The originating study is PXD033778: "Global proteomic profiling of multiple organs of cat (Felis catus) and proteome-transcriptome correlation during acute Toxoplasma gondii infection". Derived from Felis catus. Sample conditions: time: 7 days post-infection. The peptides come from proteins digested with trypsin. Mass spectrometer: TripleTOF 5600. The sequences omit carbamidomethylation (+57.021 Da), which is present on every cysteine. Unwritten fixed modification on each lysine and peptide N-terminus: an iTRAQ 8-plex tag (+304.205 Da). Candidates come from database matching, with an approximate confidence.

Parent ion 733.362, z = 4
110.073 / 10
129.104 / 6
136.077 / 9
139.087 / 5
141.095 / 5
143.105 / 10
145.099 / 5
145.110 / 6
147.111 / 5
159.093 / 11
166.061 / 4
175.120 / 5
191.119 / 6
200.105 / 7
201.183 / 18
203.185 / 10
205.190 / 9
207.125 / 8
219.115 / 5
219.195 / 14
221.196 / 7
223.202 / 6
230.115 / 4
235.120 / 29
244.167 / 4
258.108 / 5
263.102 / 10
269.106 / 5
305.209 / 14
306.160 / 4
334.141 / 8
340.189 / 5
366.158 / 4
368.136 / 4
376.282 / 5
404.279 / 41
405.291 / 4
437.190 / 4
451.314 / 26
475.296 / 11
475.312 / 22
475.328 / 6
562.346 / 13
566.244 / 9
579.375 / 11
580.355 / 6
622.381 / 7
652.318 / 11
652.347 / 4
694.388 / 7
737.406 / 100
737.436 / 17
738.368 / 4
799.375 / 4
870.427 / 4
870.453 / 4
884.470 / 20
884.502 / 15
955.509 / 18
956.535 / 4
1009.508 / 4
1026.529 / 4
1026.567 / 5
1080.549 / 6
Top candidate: VAFDFAAQEMAPHMAEWDQK (confidence 0.99)
Calculated mass: 2929.4352 Da | Explained intensity: 52% | Bond coverage: 12 of 19 | Source protein: Acyl-CoA dehydrogenase family member 8 (ACAD8, A0ABI7XAX1) | Location: 51-70 | Protein's organism: Felis catus | Order taken from the database: Q8-M14, E16-W17
Fragment annotation:
110.073 / 10 immonium H
129.104 / 6 ?
136.077 / 9 ?
139.087 / 5 ?
141.095 / 5 ?
143.105 / 10 ?
145.099 / 5 ?
145.110 / 6 ?
147.111 / 5 ?
159.093 / 11 immonium W
166.061 / 4 ?
175.120 / 5 ?
191.119 / 6 ?
200.105 / 7 ?
201.183 / 18 ?
203.185 / 10 ?
205.190 / 9 ?
207.125 / 8 ?
219.115 / 5 ?
219.195 / 14 ?
221.196 / 7 ?
223.202 / 6 ?
230.115 / 4 ?
235.120 / 29 ?
244.167 / 4 ?
258.108 / 5 int(QE)
263.102 / 10 int(FD)
269.106 / 5 int(HM)
305.209 / 14 whole tag
306.160 / 4 ?
334.141 / 8 ?
340.189 / 5 ?
366.158 / 4 int(PHM)
368.136 / 4 ?
376.282 / 5 a1
404.279 / 41 b1
405.291 / 4 ?
437.190 / 4 int(MAPH)
451.314 / 26 y1
475.296 / 11 ?
475.312 / 22 b2
475.328 / 6 ?
562.346 / 13 y2-NH3
566.244 / 9 ?
579.375 / 11 y2
580.355 / 6 ?
622.381 / 7 b3
652.318 / 11 ?
652.347 / 4 ?
694.388 / 7 y3
737.406 / 100 b4
737.436 / 17 ?
738.368 / 4 ?
799.375 / 4 ?
870.427 / 4 ?
870.453 / 4 ?
884.470 / 20 b5
884.502 / 15 ?
955.509 / 18 b6
956.535 / 4 ?
1009.508 / 4 y5
1026.529 / 4 b7
1026.567 / 5 ?
1080.549 / 6 y6